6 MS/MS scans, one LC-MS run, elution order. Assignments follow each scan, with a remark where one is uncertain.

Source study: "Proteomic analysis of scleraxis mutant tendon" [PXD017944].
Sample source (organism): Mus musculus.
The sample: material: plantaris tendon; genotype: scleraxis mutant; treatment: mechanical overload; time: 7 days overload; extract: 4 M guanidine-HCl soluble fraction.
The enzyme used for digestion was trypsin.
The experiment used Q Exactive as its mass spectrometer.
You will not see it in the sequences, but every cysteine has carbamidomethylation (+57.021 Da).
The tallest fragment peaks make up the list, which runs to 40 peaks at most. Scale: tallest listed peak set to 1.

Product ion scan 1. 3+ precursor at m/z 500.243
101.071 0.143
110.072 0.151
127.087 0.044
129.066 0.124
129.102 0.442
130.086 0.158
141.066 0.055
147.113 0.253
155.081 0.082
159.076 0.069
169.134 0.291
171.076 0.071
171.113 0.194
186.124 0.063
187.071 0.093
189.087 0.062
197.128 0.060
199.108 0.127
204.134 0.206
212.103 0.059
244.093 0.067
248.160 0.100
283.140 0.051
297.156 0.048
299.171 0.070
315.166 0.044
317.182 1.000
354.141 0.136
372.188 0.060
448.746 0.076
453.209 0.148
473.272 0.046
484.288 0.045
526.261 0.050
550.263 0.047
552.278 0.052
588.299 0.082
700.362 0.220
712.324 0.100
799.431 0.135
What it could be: {"GEKGEPGGAGADGVP(ox)GK": "90%"}
PTMs: oxidation on P15; Molecular formula: C61H99N19O25; Protein match: Collagen alpha-1(III) chain (Col3a1, P08121); Protein's organism: Mus musculus
Peak annotations:
317.18: y3
129.10: y1-H2O
147.11: y1
204.13: y2
130.09: y1-NH3
101.07: internal GA-CO
129.07: internal GA
712.32: b8
187.07: b2
588.30: y6
155.08: internal PG
171.08: internal P(ox)G
299.17: y3-H2O
159.08: a2
244.09: internal GAD
186.12: y2-H2O
372.19: b4
212.10: internal PGG
283.14: internal PGGA
297.16: b3-H2O
473.27: y5
127.09: internal PG-CO
315.17: b3

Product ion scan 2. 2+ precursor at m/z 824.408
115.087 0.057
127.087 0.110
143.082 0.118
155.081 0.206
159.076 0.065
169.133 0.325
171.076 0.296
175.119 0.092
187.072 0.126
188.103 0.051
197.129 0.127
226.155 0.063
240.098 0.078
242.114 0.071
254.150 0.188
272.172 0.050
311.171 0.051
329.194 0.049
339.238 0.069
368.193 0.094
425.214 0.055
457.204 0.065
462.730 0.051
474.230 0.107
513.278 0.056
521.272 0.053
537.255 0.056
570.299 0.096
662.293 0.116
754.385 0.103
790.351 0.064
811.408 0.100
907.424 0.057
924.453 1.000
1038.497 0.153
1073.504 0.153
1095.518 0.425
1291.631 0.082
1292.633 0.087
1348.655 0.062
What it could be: {"GELGPVGNP(ox)GP(ox)AGP(ox)AGPR": "75%"}
Peak annotations:
924.45: y10
1095.52: y12
169.13: internal PV-CO
171.08: internal P(ox)G
155.08: internal GP
254.15: internal GPV
1038.50: y11
197.13: internal PV
187.07: b2
143.08: internal P(ox)G-CO
127.09: internal GP-CO
754.39: y8
811.41: y9
570.30: y6
368.19: internal PVGN
175.12: y1
1292.63: y14 M+1
1291.63: y14
242.11: internal GP(ox)A
159.08: a2
1348.66: y15
907.42: y10-NH3
513.28: y5
462.73: y10++
311.17: internal GPVG
272.17: y2
329.19: y3

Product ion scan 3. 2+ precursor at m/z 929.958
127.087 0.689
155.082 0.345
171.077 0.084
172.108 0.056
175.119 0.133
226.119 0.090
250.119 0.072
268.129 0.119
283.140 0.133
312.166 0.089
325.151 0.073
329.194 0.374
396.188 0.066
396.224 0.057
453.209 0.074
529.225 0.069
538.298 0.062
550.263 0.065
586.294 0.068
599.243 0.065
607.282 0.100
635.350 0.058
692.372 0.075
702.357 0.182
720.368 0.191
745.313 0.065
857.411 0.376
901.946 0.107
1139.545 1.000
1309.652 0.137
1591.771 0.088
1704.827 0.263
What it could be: {"GPP(ox)GPQGLPGQP(ox)GTAGEPGR": "75%"}
Peak annotations:
1139.55: y12
127.09: a2
857.41: y9
329.19: y3
155.08: b2
1704.83: y18
720.37: b8
702.36: b8-H2O
1309.65: y14
175.12: y1
283.14: internal GPQ
268.13: b3
607.28: b7
226.12: internal PQ
312.17: y3-NH3
1591.77: y17
171.08: internal P(ox)G
692.37: a8
453.21: internal P(ox)GPQG
325.15: b4
250.12: b3-H2O
529.23: internal P(ox)GTAGE
586.29: y6
396.19: internal P(ox)GPQ
550.26: b6
396.22: internal PQGL

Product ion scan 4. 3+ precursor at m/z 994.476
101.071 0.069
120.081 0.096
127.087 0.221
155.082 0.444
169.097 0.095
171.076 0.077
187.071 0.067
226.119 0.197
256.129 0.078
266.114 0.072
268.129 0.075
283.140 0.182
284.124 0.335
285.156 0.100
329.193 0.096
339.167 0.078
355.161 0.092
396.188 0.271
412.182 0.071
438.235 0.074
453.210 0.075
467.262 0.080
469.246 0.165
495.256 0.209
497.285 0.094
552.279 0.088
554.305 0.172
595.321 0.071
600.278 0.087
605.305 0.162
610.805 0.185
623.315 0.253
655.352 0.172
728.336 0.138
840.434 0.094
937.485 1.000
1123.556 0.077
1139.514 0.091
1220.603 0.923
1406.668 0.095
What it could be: {"GPP(ox)GAVGAP(ox)GPQGFQGPAGEPGEPGQTGPAGPR": "30%"}
Peak annotations:
937.49: y10
1220.60: y13
155.08: b2
284.12: internal GEP
396.19: b5
623.32: b8
127.09: a2
495.26: b6
226.12: internal PQ
610.81: y13++
283.14: internal GPQ
655.35: y7
554.31: y6
469.25: y10++
605.31: b8-H2O
285.16: internal GAVG
329.19: y3
120.08: imm(F)
169.10: internal PA
1406.67: y15
497.29: y5
840.43: y9
355.16: internal PAGE
552.28: b7
600.28: internal P(ox)GPQGF
467.26: a6
256.13: internal TGP
339.17: internal PP(ox)GA
1123.56: y12
171.08: internal P(ox)G
268.13: b3
453.21: internal P(ox)GPQG
438.24: internal PP(ox)GAV
266.11: internal GEP-H2O
595.32: a8
412.18: internal EPGQ
101.07: imm(Q)
187.07: internal GE

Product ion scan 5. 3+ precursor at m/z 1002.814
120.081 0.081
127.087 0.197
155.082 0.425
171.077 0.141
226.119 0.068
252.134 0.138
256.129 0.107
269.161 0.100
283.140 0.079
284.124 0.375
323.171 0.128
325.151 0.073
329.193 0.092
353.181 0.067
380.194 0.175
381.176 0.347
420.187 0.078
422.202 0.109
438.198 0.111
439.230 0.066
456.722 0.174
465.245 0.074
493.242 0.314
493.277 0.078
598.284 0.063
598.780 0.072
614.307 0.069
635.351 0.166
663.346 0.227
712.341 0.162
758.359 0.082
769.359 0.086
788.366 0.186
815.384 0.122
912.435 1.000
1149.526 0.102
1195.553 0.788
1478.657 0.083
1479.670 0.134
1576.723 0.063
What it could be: {"GLP(ox)GPPGAPGPQGFQGPPGEPGEPGGSGPMGPR": "30%"}
Peak annotations:
912.44: y10
1195.55: y13
155.08: internal GP
284.12: internal PGE
381.18: internal PPGE
493.24: internal P(ox)GPPGA
663.35: b8
127.09: internal GP-CO
788.37: y17++
380.19: internal PGPQ
456.72: y10++
635.35: a8
171.08: internal P(ox)G
252.13: internal GPP
1479.67: y16 M+1
323.17: b4-H2O
815.38: y9
438.20: internal PGEPG
422.20: internal P(ox)GPPG
329.19: y3
1478.66: y16
758.36: y8
120.08: imm(F)
283.14: internal GPQ
614.31: y6
226.12: internal PQ
598.28: y13++

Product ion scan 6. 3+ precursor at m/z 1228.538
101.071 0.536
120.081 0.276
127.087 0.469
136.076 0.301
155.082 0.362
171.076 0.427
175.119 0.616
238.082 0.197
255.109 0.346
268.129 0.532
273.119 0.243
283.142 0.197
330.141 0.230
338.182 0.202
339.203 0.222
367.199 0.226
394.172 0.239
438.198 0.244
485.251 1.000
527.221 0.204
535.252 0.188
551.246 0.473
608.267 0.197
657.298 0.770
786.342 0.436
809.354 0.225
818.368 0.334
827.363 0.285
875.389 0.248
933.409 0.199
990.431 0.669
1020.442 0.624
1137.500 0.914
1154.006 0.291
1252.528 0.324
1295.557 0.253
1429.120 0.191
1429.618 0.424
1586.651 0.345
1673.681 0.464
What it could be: {"GSQGSQGPAGPP(ox)GP(ox)P(ox)GPP(ox)GPP(ox)GVSGGGYDFGFEGDFYR": "20%", "GSQGSQGPAGP(ox)P(ox)GPP(ox)GPP(ox)GPP(ox)GVSGGGYDFGFEGDFYR": "5%"}
Peak annotations for the leading candidate:
485.25: y3
1137.50: y9
657.30: y5
990.43: y8
1020.44: y19++
175.12: y1
101.07: imm(Q)
268.13: internal GPP(ox)
551.25: internal PP(ox)GP(ox)P(ox)G
127.09: internal GP-CO
1673.68: y15
786.34: y6
171.08: internal P(ox)G
1429.62: y28++ M+1
155.08: internal GP
255.11: b3-H2O
1586.65: y14
1252.53: y10
136.08: imm(Y)
1154.01: y22++
827.36: b10
120.08: imm(F)
1295.56: y25++
438.20: internal P(ox)GPP(ox)G
273.12: b3
330.14: b4
367.20: internal PP(ox)GV
809.35: b10-H2O
527.22: b6-H2O
338.18: y2
933.41: y7
283.14: internal QGP
1429.12: y28++
535.25: internal P(ox)GPP(ox)GP